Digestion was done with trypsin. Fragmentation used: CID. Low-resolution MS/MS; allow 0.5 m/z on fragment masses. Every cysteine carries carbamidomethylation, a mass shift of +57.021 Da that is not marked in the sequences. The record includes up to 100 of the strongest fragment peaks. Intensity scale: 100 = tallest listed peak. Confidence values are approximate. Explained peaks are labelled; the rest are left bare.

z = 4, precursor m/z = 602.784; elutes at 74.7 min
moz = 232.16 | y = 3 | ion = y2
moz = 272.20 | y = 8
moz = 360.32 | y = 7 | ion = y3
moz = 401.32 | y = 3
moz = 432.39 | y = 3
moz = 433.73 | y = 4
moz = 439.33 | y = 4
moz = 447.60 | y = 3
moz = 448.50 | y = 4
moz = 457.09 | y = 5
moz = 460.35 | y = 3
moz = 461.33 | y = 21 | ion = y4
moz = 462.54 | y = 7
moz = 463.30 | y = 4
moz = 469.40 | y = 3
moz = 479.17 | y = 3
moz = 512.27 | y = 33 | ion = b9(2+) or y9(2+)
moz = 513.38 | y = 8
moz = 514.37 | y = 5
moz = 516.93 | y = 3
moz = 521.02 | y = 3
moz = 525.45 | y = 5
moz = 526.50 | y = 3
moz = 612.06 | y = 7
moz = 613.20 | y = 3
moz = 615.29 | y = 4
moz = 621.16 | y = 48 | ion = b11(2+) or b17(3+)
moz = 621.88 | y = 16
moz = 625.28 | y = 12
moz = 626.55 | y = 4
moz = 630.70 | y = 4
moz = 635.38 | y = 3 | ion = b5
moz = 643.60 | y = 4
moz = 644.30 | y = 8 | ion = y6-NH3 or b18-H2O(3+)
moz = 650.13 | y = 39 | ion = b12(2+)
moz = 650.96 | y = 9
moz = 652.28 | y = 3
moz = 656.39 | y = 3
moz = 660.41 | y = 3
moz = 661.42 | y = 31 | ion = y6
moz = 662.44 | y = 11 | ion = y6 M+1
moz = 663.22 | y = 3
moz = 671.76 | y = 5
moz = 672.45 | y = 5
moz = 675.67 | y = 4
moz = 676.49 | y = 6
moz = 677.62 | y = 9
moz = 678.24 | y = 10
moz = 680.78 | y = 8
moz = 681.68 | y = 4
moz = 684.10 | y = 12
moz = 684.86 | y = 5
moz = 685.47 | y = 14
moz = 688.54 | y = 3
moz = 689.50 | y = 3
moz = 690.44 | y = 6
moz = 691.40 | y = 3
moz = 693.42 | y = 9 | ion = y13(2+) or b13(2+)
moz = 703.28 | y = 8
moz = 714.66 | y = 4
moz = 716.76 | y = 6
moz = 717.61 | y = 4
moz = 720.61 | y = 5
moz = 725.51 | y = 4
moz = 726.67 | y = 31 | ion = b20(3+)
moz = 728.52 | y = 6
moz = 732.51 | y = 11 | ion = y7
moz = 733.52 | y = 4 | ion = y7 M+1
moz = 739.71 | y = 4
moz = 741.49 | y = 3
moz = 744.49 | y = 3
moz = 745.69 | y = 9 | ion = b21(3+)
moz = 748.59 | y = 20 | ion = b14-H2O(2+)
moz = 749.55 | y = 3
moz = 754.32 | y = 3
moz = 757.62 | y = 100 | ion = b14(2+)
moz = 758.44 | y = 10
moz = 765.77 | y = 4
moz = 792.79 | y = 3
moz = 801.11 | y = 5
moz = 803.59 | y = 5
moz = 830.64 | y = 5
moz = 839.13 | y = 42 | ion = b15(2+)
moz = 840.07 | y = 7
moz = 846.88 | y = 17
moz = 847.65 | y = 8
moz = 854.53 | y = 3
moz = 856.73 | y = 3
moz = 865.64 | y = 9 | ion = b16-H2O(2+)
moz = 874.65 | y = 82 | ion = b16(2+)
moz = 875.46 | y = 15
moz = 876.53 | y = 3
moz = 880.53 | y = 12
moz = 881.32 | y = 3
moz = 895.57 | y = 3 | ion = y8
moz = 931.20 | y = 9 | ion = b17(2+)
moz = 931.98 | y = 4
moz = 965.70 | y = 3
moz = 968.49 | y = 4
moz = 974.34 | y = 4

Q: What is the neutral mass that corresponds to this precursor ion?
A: 2407.107 Da, from (m/z − 1.00728) × 4.

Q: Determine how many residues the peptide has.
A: 22 residues long.

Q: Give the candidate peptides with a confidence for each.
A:
- ERPDHSTAEAFGSQYAISTQGR, probability 99%

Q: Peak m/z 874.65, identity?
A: m/z 874.65 corresponds to b16(2+), i.e. the first 16 residues (ERPDHSTAEAFGSQYA), charge 2+.

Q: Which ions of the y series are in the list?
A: y2, y3, y4, y6, y7 and y8.